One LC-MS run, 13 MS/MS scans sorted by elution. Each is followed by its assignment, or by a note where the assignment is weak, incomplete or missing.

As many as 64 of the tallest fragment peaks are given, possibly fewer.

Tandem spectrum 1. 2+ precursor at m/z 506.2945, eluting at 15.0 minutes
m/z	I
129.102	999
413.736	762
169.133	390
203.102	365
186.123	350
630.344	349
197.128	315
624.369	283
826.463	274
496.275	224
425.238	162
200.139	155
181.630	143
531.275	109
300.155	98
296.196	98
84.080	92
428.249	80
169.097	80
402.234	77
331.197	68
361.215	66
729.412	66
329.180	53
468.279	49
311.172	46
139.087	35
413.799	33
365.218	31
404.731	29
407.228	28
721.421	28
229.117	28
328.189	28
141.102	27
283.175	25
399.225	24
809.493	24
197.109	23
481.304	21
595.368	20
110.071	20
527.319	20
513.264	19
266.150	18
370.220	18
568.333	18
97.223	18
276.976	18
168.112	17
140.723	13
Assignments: 203.102 -> y2, 331.197 -> y3, 402.234 -> y4, 531.275 -> y5, 630.344 -> y6, 729.412 -> y7, 826.463 -> y8, 413.736 -> y8(2+), 186.123 -> b2, 283.175 -> b3, 809.493 -> b8, 513.264 -> y5-18, 404.731 -> y8-18(2+), 168.112 -> b2-18, 169.097 -> b2-17, 266.150 -> b3-17, 169.133 -> internal PV-28, 197.128 -> internal PV, 200.139 -> internal AK, 229.117 -> internal VE, 296.196 -> internal PVV, 300.155 -> internal VEA, 311.172 -> internal EAK-18, 329.180 -> internal EAK, 399.225 -> internal VVEA, 425.238 -> internal PVVE, 428.249 -> internal VEAK, 496.275 -> internal PVVEA, 624.369 -> internal PVVEAK, 84.080 -> K-17 immonium
Sequence: GKPVVEAKPS (confidence 0.99)

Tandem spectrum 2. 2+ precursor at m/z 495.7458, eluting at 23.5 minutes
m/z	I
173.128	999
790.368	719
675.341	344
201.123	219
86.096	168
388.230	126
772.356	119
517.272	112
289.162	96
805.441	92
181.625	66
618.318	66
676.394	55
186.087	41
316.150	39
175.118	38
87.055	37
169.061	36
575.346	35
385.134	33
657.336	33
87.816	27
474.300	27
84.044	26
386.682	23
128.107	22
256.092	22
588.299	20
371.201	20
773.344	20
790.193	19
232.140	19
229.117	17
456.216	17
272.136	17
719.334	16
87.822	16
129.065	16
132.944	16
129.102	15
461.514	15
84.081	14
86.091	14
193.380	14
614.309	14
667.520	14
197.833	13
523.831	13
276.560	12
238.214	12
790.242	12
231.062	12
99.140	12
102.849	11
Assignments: 175.118 -> y1, 232.140 -> y2, 289.162 -> y3, 388.230 -> y4, 517.272 -> y5, 618.318 -> y6, 675.341 -> y7, 790.368 -> y8, 201.123 -> b2, 316.150 -> b3, 272.136 -> y3-17, 371.201 -> y4-17, 657.336 -> y7-18, 772.356 -> y8-18, 773.344 -> y8-17, 386.682 -> y8-18(2+), 173.128 -> a2, 229.117 -> internal LD, 84.044 -> E-18 immonium, 86.096 -> L/I immonium
Sequence: SLDGTEVGGR (confidence 0.99)

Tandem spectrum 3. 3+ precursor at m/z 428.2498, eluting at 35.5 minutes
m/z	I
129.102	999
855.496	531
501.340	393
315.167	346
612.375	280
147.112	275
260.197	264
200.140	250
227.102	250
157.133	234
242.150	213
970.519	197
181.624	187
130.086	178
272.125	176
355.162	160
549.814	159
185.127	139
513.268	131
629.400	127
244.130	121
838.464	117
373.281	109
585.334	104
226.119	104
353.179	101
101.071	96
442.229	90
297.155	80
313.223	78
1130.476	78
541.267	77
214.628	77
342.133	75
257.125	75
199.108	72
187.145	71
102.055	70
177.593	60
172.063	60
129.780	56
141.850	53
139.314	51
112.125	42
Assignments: 147.112 -> y1, 260.197 -> y2, 373.281 -> y3, 187.145 -> y3(2+), 501.340 -> y5, 629.400 -> y6, 855.496 -> y8, 970.519 -> y9, 549.814 -> y10(2+), 585.334 -> y11(2+), 185.127 -> b2, 313.223 -> b3, 214.628 -> b4(2+), 129.102 -> y1-18, 130.086 -> y1-17, 612.375 -> y6-17, 838.464 -> y8-17, 157.133 -> a2, 199.108 -> internal PE-28, 200.140 -> internal AK, 227.102 -> internal PE, 242.150 -> internal GAL, 244.130 -> internal KD, 257.125 -> internal QGA, 315.167 -> internal AKD, 355.162 -> internal PEQ, 101.071 -> Q immonium, 102.055 -> E immonium
Sequence: LAKDPEQGALLK (confidence 0.99)

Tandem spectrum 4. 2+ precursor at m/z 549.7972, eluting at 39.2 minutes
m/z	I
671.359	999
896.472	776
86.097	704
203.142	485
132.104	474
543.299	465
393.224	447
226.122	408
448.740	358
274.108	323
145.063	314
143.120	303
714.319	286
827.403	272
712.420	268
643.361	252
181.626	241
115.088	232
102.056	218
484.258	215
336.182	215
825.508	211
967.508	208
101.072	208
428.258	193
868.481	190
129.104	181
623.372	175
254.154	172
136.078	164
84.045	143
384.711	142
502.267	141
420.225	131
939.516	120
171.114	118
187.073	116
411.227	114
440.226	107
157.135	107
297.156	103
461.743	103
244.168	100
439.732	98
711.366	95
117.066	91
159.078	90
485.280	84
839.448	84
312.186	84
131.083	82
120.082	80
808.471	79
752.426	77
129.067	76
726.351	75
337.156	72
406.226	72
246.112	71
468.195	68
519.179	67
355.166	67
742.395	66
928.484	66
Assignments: 132.104 -> y1, 203.142 -> y2, 428.258 -> y4, 712.420 -> y6, 825.508 -> y7, 145.063 -> b2, 274.108 -> b3, 543.299 -> b5, 671.359 -> b6, 336.182 -> b6(2+), 384.711 -> b7(2+), 896.472 -> b8, 448.740 -> b8(2+), 967.508 -> b9, 484.258 -> b9(2+), 411.227 -> y4-17, 808.471 -> y7-17, 439.732 -> b8-18(2+), 440.226 -> b8-17(2+), 117.066 -> a2, 246.112 -> a3, 643.361 -> a6, 868.481 -> a8, 939.516 -> a9, 159.078 -> internal GE-28, 187.073 -> internal GE, 226.122 -> internal QP, 84.045 -> E-18 immonium, 86.097 -> L/I immonium, 101.072 -> Q immonium, 102.056 -> E immonium
Sequence: SGELRQPQAL (confidence 0.99)

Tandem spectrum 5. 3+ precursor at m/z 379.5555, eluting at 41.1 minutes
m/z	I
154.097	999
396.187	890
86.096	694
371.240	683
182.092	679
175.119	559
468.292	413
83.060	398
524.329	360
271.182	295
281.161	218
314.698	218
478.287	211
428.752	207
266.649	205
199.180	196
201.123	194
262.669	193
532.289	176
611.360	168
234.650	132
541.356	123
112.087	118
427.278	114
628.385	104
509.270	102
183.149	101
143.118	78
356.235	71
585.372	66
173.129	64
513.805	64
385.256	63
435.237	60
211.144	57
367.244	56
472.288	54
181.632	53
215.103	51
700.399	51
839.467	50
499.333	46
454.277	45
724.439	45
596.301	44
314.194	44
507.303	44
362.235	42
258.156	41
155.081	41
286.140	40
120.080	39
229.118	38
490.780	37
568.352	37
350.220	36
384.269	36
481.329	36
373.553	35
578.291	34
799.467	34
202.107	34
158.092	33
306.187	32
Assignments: nothing assigned
Sequence: no reliable match

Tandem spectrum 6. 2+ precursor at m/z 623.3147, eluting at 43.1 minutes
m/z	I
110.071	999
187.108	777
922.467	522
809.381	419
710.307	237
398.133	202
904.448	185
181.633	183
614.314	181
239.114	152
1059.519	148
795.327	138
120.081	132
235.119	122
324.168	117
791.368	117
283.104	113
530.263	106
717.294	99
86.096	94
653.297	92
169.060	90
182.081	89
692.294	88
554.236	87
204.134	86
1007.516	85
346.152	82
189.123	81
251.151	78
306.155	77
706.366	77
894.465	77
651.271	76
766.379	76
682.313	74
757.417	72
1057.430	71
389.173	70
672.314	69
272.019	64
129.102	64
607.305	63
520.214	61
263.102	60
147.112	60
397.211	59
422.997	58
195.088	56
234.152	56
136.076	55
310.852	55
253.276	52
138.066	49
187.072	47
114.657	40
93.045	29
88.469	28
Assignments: 187.108 -> y2, 324.168 -> y3, 1007.516 -> y10, 239.114 -> b2, 710.307 -> b7, 809.381 -> b8, 922.467 -> b9, 1059.519 -> b10, 530.263 -> b10(2+), 306.155 -> y3-18, 692.294 -> b7-18, 791.368 -> b8-18, 904.448 -> b9-18, 682.313 -> a7, 894.465 -> a9, 614.314 -> prec-18(2+), 187.072 -> internal DA, 235.119 -> internal HP, 251.151 -> internal LH, 86.096 -> L/I immonium, 110.071 -> H immonium
Sequence: HTDDAGLVLHPA (confidence 0.75) or none of these (confidence 0.25)

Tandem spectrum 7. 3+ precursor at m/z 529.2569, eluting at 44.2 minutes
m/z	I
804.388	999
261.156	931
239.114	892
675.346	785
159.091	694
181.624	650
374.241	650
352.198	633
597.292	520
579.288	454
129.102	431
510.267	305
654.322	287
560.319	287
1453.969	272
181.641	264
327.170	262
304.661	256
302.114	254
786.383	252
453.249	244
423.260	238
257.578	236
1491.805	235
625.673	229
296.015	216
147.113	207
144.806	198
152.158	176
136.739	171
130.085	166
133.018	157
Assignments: 147.113 -> y1, 261.156 -> y2, 374.241 -> y3, 560.319 -> y4, 675.346 -> y5, 804.388 -> y6, 239.114 -> b2, 352.198 -> b3, 453.249 -> b4, 510.267 -> b5, 654.322 -> b7, 129.102 -> y1-18, 130.085 -> y1-17, 786.383 -> y6-18, 579.288 -> b6-18, 302.114 -> internal DW, 159.091 -> W immonium
Sequence: THITGSGQEDWLNK (confidence 0.99)

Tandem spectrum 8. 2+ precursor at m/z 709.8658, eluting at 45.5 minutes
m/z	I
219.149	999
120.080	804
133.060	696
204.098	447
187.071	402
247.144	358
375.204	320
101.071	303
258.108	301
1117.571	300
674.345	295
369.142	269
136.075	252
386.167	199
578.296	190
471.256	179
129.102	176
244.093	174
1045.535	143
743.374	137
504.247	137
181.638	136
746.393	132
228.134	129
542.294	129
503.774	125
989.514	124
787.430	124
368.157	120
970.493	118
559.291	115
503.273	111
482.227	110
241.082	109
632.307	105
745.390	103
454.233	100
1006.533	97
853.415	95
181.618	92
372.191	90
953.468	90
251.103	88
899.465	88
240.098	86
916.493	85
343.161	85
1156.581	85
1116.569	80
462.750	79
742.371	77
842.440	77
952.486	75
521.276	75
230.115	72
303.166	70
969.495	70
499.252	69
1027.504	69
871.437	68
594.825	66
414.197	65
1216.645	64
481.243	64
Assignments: 133.060 -> y1, 204.098 -> y2, 303.166 -> y3, 674.345 -> y6, 787.430 -> y7, 247.144 -> b2, 375.204 -> b3, 504.247 -> b4, 632.307 -> b5, 745.390 -> b6, 1116.569 -> b9, 187.071 -> y2-17, 414.197 -> y4-17, 1027.504 -> y9-17, 970.493 -> b8-18, 219.149 -> a2, 228.134 -> internal VQ, 230.115 -> internal QE-28, 240.098 -> internal QE-18, 244.093 -> internal DQ, 258.108 -> internal QE, 343.161 -> internal DQV, 368.157 -> internal QEQ-18, 386.167 -> internal QEQ, 471.256 -> internal KDQV, 499.252 -> internal QEQI, 101.071 -> Q immonium, 120.080 -> F immonium
Sequence: FVQEQIKDQVAN (confidence 0.99)

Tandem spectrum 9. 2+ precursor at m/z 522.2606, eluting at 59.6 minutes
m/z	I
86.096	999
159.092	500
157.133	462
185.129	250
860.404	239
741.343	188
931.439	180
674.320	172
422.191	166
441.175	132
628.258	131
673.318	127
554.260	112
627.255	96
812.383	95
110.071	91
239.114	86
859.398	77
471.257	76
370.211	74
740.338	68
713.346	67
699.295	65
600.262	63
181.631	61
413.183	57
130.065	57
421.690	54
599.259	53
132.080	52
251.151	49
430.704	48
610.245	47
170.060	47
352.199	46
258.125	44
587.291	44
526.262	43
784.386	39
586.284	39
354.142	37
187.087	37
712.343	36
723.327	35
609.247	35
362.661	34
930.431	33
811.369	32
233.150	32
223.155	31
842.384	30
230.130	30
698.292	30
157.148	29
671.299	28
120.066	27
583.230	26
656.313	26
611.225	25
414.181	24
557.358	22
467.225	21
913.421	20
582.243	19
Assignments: 120.066 -> y1, 233.150 -> y2, 370.211 -> y3, 471.257 -> y4, 586.284 -> y5, 673.318 -> y6, 859.398 -> y7, 930.431 -> y8, 185.129 -> b2, 674.320 -> b6, 811.369 -> b7, 352.199 -> y3-18, 157.133 -> a2, 223.155 -> internal HI-28, 230.130 -> internal AW-28, 239.114 -> internal TH, 251.151 -> internal HI, 258.125 -> internal AW, 354.142 -> internal DTH, 441.175 -> internal SDTH, 467.225 -> internal DTHI, 86.096 -> L/I immonium, 110.071 -> H immonium, 159.092 -> W immonium
Sequence: IAWSDTHIT (confidence 0.99)

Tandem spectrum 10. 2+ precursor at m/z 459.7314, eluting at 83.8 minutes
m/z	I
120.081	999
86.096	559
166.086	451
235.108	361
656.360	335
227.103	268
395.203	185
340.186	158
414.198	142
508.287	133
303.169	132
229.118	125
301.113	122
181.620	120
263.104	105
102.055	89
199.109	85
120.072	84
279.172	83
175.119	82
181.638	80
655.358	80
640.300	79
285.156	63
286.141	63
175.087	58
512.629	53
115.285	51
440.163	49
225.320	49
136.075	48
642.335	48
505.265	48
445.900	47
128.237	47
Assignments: 166.086 -> y1, 279.172 -> y2, 505.265 -> y4, 229.118 -> b2, 286.141 -> b3, 414.198 -> b4, 640.300 -> b6, 199.109 -> internal PE-28, 227.103 -> internal PE, 301.113 -> internal DGQ, 340.186 -> internal PEL, 86.096 -> L/I immonium, 102.055 -> E immonium, 120.081 -> F immonium
Sequence: LDGQPELF (confidence 0.98)

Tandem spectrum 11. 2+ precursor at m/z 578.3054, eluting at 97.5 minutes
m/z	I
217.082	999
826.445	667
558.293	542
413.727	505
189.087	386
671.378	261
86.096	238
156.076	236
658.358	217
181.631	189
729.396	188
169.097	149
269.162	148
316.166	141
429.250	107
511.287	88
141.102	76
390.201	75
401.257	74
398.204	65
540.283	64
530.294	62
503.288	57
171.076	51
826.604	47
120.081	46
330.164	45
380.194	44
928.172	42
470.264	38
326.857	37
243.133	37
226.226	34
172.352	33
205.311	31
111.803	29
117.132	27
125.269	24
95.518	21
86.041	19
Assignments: 156.076 -> y1, 269.162 -> y2, 398.204 -> y3, 511.287 -> y4, 658.358 -> y5, 729.396 -> y6, 826.445 -> y7, 413.727 -> y7(2+), 470.264 -> y8(2+), 217.082 -> b2, 330.164 -> b3, 380.194 -> y3-18, 189.087 -> a2, 141.102 -> internal PA-28, 169.097 -> internal PA, 243.133 -> internal EI, 316.166 -> internal PAF, 390.201 -> internal FLE, 429.250 -> internal IPAF, 503.288 -> internal FLEI, 558.293 -> internal PAFLE, 671.378 -> internal PAFLEI, 86.096 -> L/I immonium, 120.081 -> F immonium
Sequence: SEIPAFLEIH (confidence 0.99)

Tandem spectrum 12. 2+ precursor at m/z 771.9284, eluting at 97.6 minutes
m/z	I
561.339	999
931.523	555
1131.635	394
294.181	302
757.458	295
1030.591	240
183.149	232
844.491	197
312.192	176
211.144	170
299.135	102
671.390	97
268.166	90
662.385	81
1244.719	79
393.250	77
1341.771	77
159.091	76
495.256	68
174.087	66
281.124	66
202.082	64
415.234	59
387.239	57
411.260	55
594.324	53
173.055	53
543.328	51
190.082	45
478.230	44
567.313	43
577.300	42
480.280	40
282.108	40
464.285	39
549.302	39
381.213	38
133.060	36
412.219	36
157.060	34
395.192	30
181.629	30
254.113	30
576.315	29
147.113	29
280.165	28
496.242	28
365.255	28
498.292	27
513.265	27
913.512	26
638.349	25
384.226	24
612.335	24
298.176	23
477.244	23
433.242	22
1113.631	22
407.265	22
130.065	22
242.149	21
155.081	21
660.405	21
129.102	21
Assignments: 147.113 -> y1, 294.181 -> y2, 407.265 -> y3, 464.285 -> y4, 561.339 -> y5, 660.405 -> y6, 757.458 -> y7, 844.491 -> y8, 931.523 -> y9, 1030.591 -> y10, 1131.635 -> y11, 1244.719 -> y12, 1341.771 -> y13, 671.390 -> y13(2+), 202.082 -> b2, 299.135 -> b3, 412.219 -> b4, 513.265 -> b5, 612.335 -> b6, 129.102 -> y1-18, 913.512 -> y9-18, 1113.631 -> y11-18, 662.385 -> y13-18(2+), 281.124 -> b3-18, 282.108 -> b3-17, 395.192 -> b4-17, 495.256 -> b5-18, 496.242 -> b5-17, 594.324 -> b6-18, 174.087 -> a2, 384.226 -> a4, 155.081 -> internal PG, 183.149 -> internal PL-28, 211.144 -> internal PL, 268.166 -> internal PGL, 280.165 -> internal SPL-18, 298.176 -> internal SPL, 312.192 -> internal PLT, 381.213 -> internal SPVP, 411.260 -> internal PLTV, 415.234 -> internal PGLF, 498.292 -> internal PLTVS
Sequence: NSPLTVSSPVPGLFK (confidence 0.99)

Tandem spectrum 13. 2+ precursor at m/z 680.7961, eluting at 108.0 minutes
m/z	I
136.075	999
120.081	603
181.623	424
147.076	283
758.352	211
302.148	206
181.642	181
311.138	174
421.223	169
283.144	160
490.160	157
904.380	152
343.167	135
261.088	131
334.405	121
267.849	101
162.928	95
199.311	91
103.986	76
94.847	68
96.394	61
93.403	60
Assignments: 147.076 -> y2, 758.352 -> y7, 261.088 -> b2, 490.160 -> b4, 904.380 -> b8, 283.144 -> internal FY-28, 302.148 -> internal PGF, 311.138 -> internal FY, 120.081 -> F immonium, 136.075 -> Y immonium
Sequence: MENDLPGFFYAG (confidence 0.90)

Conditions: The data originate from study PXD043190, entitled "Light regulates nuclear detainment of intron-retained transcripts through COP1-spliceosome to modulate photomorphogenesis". The sample was prepared from Arabidopsis thaliana. The study asks how light and the E3 ligase COP1 control intron retention and nuclear detainment of intron-retained transcripts through the spliceosome during Arabidopsis seedling photomorphogenesis. For this proteomics part, tagged dominant cop1-6 suppressor proteins (DCS1–DCS6) were immunoprecipitated from overexpression lines, and co-purified proteins were identified to define the DCS interactomes and their links to the spliceosome. Immunoprecipitation of tagged DCS proteins, on-bead Lys-C/trypsin digestion, StageTip cleanup; Easy-nLC 1200 with a 35 cm C18 column, 75 min gradient; Orbitrap Eclipse DDA with HCD fragmentation and ion-trap MS2. Sample conditions: genotype: DCS1 overexpression (YFP tag); treatment: immunoprecipitation bait DCS1 (YFP tag). Proteolysis: trypsin. Note that fragmentation was by HCD.